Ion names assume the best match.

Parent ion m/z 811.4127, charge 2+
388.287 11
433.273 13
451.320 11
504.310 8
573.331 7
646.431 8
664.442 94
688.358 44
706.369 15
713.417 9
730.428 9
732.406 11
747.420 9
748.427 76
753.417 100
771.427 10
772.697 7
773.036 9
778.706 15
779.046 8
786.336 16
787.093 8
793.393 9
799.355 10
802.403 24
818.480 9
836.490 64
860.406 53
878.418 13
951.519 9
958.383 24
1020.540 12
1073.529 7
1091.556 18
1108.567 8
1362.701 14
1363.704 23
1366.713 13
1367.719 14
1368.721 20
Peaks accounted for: y1 (451.320); y3 (664.442); y5 (836.490); y6 (951.519); b1 (433.273); b2 (504.310); b4 (786.336); b6 (958.383); y3-H2O (646.431); y5-H2O (818.480); y7-H3PO4 (1020.540); b3-H3PO4 (573.331); b4-H3PO4 (688.358); b6-H3PO4 (860.406); b8-H3PO4 (1073.529); precursor-H2O 2+ (802.403)
Peptide: (+304.21)-QAS(+79.97)DGDGRK(+304.21) (0.99)
PTMs: a TMTpro tag on the N-terminus, phosphorylation on S3 and a TMTpro tag on K9
Precursor mass error: -0.6 ppm
Matched intensity: 48%
Backbone bonds with an ion: 6 of 8
Residues the ladder does not order: G5-D6, G7-R8

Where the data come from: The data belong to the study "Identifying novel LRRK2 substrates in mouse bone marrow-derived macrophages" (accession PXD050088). Species of origin: Mus musculus. Sample details: material: bone marrow-derived macrophages. Protease used: trypsin. Fragment spectra were generated by CID and measured on Orbitrap Eclipse.